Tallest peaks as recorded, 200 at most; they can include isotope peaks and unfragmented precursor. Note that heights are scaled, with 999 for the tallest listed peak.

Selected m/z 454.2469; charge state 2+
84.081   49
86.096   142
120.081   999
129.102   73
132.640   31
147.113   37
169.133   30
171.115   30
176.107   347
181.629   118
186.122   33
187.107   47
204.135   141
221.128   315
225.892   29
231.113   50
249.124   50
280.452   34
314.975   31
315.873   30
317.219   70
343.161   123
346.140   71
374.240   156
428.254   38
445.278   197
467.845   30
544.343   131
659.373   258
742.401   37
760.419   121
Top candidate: FTDVAGLGK, probability 99%
Chemical formula: C41H66N10O13 | Precursor error: -2.0 ppm | Explained intensity: 81% | Cleavages seen: 8 of 8 | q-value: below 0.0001 | Precursor neutral mass: 906.479 Da | Order not fixed by the main ion series: none
Labelled peaks: 84.081 -> imm. K-NH3, 86.096 -> imm. L/I, 120.081 -> imm. F, 129.102 -> y1-H2O, 147.113 -> y1, 171.115 -> int. VA, 186.122 -> y2-H2O, 187.107 -> y2-NH3, 204.135 -> y2, 221.128 -> a2, 231.113 -> b2-H2O, 249.124 -> b2, 317.219 -> y3, 343.161 -> int. DVAG, 346.140 -> b3-H2O, 374.240 -> y4, 428.254 -> y5-NH3, 445.278 -> y5, 544.343 -> y6, 659.373 -> y7, 760.419 -> y8

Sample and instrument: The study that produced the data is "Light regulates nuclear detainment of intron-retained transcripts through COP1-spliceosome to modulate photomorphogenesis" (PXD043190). Organism of origin: Arabidopsis thaliana. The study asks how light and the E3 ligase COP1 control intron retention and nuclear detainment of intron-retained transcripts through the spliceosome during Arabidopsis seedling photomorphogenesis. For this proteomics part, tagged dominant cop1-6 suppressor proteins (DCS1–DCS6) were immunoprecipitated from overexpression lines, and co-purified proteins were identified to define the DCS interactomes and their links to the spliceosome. The sample: genotype: DCS1 overexpression (YFP tag); treatment: immunoprecipitation bait DCS1 (YFP tag). Digested with trypsin. Fragmentation by HCD; spectra measured on Orbitrap Fusion.